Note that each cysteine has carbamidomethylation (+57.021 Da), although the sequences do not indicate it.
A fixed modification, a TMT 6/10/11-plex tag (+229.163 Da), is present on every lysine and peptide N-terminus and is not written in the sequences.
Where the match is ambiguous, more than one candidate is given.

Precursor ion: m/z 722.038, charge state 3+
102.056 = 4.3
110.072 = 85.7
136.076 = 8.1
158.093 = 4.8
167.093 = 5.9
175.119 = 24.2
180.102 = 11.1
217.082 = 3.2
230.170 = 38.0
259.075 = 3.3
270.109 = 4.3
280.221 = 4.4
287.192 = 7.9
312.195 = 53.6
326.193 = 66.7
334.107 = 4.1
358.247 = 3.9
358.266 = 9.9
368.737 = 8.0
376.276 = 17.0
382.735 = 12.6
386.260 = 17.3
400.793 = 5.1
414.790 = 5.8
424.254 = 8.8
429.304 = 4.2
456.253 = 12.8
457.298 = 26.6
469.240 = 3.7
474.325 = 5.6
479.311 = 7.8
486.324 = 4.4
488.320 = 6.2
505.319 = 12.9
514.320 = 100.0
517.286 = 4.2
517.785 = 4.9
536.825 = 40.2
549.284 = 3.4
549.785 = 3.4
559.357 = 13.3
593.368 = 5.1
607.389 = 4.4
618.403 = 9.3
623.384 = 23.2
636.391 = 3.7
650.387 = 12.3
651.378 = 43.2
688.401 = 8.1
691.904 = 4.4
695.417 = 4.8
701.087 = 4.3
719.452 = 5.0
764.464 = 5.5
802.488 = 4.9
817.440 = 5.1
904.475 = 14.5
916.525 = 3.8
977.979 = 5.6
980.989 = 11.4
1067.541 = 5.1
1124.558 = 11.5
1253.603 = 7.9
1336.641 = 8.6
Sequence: GVAGHIM(+15.99)EGYSEEASLLR
How sure: confident
Other candidates: none found
Calculated mass: 2163.0833 Da
Bond coverage: 15 of 17
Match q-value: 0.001
Protein match: Synaptopodin (Synpo, Q8CC35)
Neutral mass: 2163.092 Da
Peak labels: [(175.119, "y1"), (488.320, "y4"), (559.357, "y5"), (688.401, "y6"), (817.440, "y7"), (904.475, "y8"), (1067.541, "y9"), (1124.558, "y10"), (1253.603, "y11"), (287.192, "b1"), (386.260, "b2"), (457.298, "b3"), (514.320, "b4"), (651.378, "b5"), (326.193, "b5^2+"), (764.464, "b6"), (382.735, "b6^2+"), (456.253, "b7^2+"), (549.284, "b9^2+"), (158.093, "y1-NH3"), (1336.641, "y12-CH4SO"), (358.266, "a2"), (429.304, "a3"), (486.324, "a4"), (623.384, "a5"), (217.082, "internal-SE"), (334.107, "internal-M(+15.99)EG"), (102.056, "imm E"), (110.072, "imm H"), (136.076, "imm Y"), (230.170, "intact tag"), (549.785, "b9^2+ M+1")]

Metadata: Source species: Mus musculus. Sample conditions: strain: C57BL/6 background; material: tibialis anterior muscle; health: mixed: healthy and Duchenne muscular dystrophy models; time: 16 weeks of age; multiplexed genotypes: wild type, mdx, mdx52 (3 mice each); fraction: IEF fraction 67. The proteins had been digested by trypsin. Mass spectrometer Q Exactive, fragmentation HCD.